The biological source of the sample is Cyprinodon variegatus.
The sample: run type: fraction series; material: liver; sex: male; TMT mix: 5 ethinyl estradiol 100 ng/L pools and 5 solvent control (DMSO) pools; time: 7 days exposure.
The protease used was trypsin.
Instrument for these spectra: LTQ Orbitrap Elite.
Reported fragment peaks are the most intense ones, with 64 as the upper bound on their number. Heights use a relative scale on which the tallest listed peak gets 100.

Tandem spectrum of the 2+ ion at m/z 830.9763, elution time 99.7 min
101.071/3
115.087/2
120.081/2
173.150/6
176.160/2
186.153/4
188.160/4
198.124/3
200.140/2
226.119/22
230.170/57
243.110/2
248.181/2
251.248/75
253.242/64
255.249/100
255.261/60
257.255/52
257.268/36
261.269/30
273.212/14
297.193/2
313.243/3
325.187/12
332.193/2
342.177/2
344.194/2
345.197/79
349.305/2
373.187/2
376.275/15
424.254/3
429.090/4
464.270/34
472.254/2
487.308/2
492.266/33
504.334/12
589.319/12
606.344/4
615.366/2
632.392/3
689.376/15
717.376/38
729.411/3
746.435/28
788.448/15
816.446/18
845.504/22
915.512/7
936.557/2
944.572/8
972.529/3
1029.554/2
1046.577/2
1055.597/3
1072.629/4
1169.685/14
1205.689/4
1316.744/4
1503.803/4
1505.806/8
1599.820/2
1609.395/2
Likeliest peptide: (+229.16)-DFPQVVGGQQK(+229.16) - firm
PTMs: a TMT 6/10/11-plex tag on the N-terminus and a TMT 6/10/11-plex tag on K11
Elemental formula: C69[13C]8H123N17[15N]2O21
Monoisotopic mass: 1659.9350 Da
Error: +1.8 ppm
Explained intensity: 47%
Source protein: Mitochondrial carrier homolog 2 (A0A3Q2E5F9)
Position in protein: 99-109
Species: Cyprinodon variegatus
Observed mass: 1659.938 Da
Order not shown by the fragments: none
Matched peaks:
- imm(Q), 101.071
- imm(F), 120.081
- tag ion, 230.170
- int GGQ, 243.110
- int PQV, 325.187
- int VGGQ, 342.177
- b1+, 345.197
- int FPQ, 373.187
- y1+, 376.275
- int PQVV, 424.254
- a2+, 464.270
- int FPQV, 472.254
- y2-NH3+, 487.308
- b2+, 492.266
- y2+, 504.334
- b3+, 589.319
- y3-NH3+, 615.366
- y3+, 632.392
- a4+, 689.376
- b4+, 717.376
- y5-NH3+, 729.411
- y5+, 746.435
- a5+, 788.448
- b5+, 816.446
- y6+, 845.504
- b6+, 915.512
- y7+, 944.572
- b7+, 972.529
- b8+, 1029.554
- y8-NH3+, 1055.597
- y8+, 1072.629
- y9+, 1169.685
- y10+, 1316.744